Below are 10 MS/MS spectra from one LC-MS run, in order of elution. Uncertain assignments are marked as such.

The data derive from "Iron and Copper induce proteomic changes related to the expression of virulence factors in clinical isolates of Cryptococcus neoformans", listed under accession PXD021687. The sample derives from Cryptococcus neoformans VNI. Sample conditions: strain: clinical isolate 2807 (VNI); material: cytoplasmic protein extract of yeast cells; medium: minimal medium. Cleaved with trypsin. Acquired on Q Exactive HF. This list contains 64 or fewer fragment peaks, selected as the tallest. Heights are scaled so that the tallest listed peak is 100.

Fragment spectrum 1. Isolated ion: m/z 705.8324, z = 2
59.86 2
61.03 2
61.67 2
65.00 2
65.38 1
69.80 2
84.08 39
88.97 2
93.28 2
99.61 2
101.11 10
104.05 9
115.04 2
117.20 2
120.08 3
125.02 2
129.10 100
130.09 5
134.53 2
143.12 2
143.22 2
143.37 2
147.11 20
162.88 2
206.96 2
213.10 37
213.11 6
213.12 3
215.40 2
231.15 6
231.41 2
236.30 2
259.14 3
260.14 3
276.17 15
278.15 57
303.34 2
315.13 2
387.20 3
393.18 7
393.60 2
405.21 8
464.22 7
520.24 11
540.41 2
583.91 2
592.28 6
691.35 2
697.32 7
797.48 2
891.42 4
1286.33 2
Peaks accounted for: K-17 immonium = 84.08 | a1 = 101.11 | M immonium = 104.05 | F immonium = 120.08 | y1-18 = 129.10 | y1-17 = 130.09 | y1 = 147.11 | b2-17 = 259.14 | y2-18 = 260.14 | b2 = 276.17 | y2 = 278.15 | int. QAD = 315.13 | b3-18 = 387.20 | y3 = 393.18 | b3 = 405.21 | y4 = 464.22 | b4 = 520.24 | y5 = 592.28 | y6 = 691.35 | p-17^2+ = 697.32 | y8 = 891.42
Possible identities:
1. KFEDAEVQADMK (99%)

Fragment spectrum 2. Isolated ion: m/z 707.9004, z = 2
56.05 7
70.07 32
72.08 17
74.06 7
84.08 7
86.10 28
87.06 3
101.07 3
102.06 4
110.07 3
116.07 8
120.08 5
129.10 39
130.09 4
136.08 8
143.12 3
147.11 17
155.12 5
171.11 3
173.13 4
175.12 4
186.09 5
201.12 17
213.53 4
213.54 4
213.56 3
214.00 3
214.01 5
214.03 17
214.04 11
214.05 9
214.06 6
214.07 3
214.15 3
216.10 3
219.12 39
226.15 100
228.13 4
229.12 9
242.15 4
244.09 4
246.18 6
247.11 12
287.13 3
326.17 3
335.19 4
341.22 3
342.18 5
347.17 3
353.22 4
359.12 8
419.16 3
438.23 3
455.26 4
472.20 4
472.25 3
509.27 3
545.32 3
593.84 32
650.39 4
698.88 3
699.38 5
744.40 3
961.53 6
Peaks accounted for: P immonium = 70.07 | V immonium = 72.08 | T immonium = 74.06 | K-17 immonium = 84.08 | L/I immonium = 86.10 | y1-18 = 129.10 | y1-17 = 130.09 | Y immonium = 136.08 | y1 = 147.11 | a2 = 201.12 | b2 = 229.12 | y2 = 246.18 | b3 = 326.17 | y10^2+ = 545.32 | y11^2+ = 593.84 | y12^2+ = 650.39 | p-17^2+ = 699.38 | y9 = 961.53
Possible identities:
1. DIPKPGSPLYTVK (98%)

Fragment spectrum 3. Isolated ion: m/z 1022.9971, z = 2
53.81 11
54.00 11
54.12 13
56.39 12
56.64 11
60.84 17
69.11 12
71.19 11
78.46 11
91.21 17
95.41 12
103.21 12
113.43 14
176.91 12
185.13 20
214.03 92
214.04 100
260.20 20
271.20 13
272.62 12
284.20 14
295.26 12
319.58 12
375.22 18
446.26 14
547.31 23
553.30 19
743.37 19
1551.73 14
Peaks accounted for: b2 = 185.13 | y2 = 260.20 | b3 = 284.20 | y3 = 375.22 | y4 = 446.26 | y5 = 547.31 | b7 = 743.37
Possible identities:
1. AIVEC(+57.02)AVDGTAGPDAATADLK (90%)

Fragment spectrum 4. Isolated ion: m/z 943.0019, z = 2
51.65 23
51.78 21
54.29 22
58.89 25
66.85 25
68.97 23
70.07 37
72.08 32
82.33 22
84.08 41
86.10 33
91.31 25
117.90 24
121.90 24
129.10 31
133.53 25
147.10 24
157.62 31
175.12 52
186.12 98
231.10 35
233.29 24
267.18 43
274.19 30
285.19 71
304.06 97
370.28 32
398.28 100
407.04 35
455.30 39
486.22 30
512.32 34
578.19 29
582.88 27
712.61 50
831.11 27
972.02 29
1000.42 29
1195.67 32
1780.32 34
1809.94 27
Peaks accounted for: V immonium = 72.08 | K-17 immonium = 84.08 | L/I immonium = 86.10 | y1 = 175.12 | b2 = 186.12 | b3-18 = 267.18 | y2 = 274.19 | b3 = 285.19 | a4 = 370.28 | b4 = 398.28 | b5 = 455.30 | b6 = 512.32
Possible identities:
1. GKVLGGSTALNYYTWVR (90%)

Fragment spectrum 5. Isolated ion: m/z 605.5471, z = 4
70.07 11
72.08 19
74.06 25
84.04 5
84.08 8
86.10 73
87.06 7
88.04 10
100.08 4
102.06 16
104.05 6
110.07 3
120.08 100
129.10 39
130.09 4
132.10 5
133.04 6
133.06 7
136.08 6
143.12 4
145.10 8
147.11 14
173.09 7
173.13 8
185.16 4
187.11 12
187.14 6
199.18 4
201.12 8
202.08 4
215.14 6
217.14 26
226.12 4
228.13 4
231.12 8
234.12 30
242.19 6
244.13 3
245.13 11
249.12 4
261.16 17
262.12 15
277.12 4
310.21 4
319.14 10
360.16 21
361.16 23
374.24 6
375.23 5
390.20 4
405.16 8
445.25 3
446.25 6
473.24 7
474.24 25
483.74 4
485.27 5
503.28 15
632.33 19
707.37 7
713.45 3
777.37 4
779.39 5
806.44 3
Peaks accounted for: y1^2+ = 74.06 | E-18 immonium = 84.04 | K-17 immonium = 84.08 | L/I immonium = 86.10 | N immonium = 87.06 | D immonium = 88.04 | E immonium = 102.06 | F immonium = 120.08 | y1-18 = 129.10 | y1-17 = 130.09 | y1 = 147.11 | b2 = 242.19 | y2-17 = 244.13 | y2 = 261.16 | y3 = 374.24 | y6^2+ = 390.20 | y4-18 = 485.27 | y4 = 503.28 | y5 = 632.33 | y6 = 779.39
Possible identities:
1. IKSNFEDFKLSDDTFEEINK (90%)

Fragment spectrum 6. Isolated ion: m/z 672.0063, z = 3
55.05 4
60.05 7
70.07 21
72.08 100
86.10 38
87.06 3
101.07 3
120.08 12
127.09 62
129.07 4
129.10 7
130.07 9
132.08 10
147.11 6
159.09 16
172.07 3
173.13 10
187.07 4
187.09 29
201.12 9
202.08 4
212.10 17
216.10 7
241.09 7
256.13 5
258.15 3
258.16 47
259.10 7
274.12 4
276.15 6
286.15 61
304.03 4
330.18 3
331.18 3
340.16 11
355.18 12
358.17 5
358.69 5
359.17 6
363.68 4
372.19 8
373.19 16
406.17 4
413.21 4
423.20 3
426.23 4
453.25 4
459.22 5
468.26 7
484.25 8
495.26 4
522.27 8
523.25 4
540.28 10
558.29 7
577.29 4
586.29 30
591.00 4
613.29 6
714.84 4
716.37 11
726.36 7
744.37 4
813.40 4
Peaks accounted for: S immonium = 60.05 | P immonium = 70.07 | V immonium = 72.08 | L/I immonium = 86.10 | N immonium = 87.06 | F immonium = 120.08 | y1-18 = 129.10 | y1 = 147.11 | W immonium = 159.09 | int. GN = 172.07 | int. SL-28 = 173.13 | int. SL = 201.12 | int. NS = 202.08 | int. PN = 212.10 | int. GNS-18 = 241.09 | y2-18 = 258.15 | a2 = 258.16 | int. GNS = 259.10 | int. WS = 274.12 | y2 = 276.15 | b2 = 286.15 | b3-18 = 355.18 | int. GNSV = 358.17 | int. PNF = 359.17 | int. SLGN = 372.19 | b3 = 373.19 | y3 = 413.21 | b4-18 = 468.26 | y4 = 484.25 | y10-18^2+ = 577.29 | y10^2+ = 586.29 | y5 = 613.29 | a7 = 716.37 | b7-18 = 726.36 | b7 = 744.37 | y7 = 813.40
Possible identities:
1. VWSLGNSVPNFSLEAHEK (99%)

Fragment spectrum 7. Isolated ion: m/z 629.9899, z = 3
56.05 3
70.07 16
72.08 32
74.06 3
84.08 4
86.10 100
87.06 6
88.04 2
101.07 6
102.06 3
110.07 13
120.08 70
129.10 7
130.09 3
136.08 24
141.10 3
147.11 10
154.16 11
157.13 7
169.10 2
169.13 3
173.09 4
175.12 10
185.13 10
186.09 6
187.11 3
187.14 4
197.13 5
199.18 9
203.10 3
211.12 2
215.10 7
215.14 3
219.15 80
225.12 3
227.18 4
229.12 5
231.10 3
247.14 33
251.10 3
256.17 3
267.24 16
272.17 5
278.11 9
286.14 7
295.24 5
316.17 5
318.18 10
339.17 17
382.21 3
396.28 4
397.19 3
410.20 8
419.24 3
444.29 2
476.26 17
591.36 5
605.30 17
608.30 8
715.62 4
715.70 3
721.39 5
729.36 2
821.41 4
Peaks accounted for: P immonium = 70.07 | V immonium = 72.08 | T immonium = 74.06 | L/I immonium = 86.10 | D immonium = 88.04 | E immonium = 102.06 | H immonium = 110.07 | F immonium = 120.08 | int. AI-28 = 157.13 | y1 = 175.12 | int. AI = 185.13 | int. TI-28 = 187.14 | int. TI-18 = 197.13 | int. TI = 215.14 | a2 = 219.15 | int. DL = 229.12 | b2 = 247.14 | b3 = 318.18 | y3 = 419.24 | y4 = 476.26 | y5 = 605.30 | y13^2+ = 729.36 | y15^2+ = 821.41
Possible identities:
1. FVAIGTHDLDTIEGPFR (90%)

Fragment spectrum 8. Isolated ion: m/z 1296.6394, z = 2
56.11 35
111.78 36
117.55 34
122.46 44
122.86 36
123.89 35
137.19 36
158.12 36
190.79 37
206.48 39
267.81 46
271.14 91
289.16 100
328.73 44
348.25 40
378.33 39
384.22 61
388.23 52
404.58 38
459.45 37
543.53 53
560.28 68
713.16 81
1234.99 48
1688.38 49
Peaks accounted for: b3 = 271.14 | y3 = 289.16 | b4 = 384.22 | y4 = 388.23 | y6 = 560.28
Possible identities:
1. GNVIVDDYQNTNVPGIYAVGDVGGR (60%)
2. another sequence or form (40%)

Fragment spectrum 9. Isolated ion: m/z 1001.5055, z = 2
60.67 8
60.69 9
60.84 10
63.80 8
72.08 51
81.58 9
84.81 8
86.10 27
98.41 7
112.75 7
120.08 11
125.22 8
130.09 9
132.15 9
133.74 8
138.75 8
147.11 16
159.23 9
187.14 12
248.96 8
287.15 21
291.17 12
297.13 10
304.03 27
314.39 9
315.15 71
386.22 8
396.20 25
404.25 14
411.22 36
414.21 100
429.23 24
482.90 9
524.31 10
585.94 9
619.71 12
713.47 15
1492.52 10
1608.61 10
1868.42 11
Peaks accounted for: V immonium = 72.08 | L/I immonium = 86.10 | y1-17 = 130.09 | y1 = 147.11 | a2 = 287.15 | y3 = 291.17 | b2-18 = 297.13 | b2 = 315.15 | a3 = 386.22 | b3-18 = 396.20 | y4 = 404.25 | b3 = 414.21
Possible identities:
1. QWVPASGQAWTSLADLGSK (90%)

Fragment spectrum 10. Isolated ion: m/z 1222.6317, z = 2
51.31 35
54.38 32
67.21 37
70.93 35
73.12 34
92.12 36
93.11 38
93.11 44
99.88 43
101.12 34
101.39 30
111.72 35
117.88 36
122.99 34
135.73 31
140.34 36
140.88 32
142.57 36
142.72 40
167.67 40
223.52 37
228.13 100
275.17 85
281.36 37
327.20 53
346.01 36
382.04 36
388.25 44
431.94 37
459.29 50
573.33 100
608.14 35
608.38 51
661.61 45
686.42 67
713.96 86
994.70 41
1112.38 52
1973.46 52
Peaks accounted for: b2 = 228.13 | y2 = 275.17 | b3 = 327.20 | y3 = 388.25 | y4 = 459.29 | y5 = 573.33 | b6 = 608.38 | y6 = 686.42
Possible identities:
1. INVPLAMLSSSGEDMNVINAIQK (90%)